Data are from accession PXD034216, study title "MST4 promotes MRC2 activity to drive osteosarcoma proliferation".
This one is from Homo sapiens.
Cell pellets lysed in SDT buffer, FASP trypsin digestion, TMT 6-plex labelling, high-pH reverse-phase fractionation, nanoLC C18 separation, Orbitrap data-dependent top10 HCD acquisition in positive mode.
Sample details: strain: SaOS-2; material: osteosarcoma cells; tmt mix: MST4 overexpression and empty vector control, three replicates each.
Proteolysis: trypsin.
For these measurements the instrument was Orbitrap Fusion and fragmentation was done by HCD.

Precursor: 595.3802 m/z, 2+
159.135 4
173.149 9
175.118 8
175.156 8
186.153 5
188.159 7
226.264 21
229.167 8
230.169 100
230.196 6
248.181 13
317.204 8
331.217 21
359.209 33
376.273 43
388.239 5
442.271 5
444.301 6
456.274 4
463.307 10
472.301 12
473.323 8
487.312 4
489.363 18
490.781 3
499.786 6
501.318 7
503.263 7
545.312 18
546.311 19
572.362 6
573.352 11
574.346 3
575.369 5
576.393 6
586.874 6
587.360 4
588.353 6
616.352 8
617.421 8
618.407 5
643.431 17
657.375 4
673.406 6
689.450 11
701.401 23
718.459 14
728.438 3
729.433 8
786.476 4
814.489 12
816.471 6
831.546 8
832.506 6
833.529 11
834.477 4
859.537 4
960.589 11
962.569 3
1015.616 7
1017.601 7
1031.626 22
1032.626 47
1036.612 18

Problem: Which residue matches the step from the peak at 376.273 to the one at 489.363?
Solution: A residue mass of 113.084, that of leucine or isoleucine (L/I), matches the observed gap of 113.090.

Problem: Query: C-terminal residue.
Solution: Lysine, K.

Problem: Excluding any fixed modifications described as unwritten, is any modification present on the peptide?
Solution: Affirmative: a TMT 6/10/11-plex tag on the N-terminus and a TMT 6/10/11-plex tag on K7.

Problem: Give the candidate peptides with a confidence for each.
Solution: [+229.1629]-TGIAEIK[+229.1629]
Reliability: high

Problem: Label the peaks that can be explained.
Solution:
376.273,y1
489.363,y2
618.407,y3
689.450,y4
859.537,y6
331.217,b1
388.239,b2
501.318,b3
572.362,b4
701.401,b5
814.489,b6
473.323,a3
673.406,a5
586.874,p-NH3++
230.169,intact tag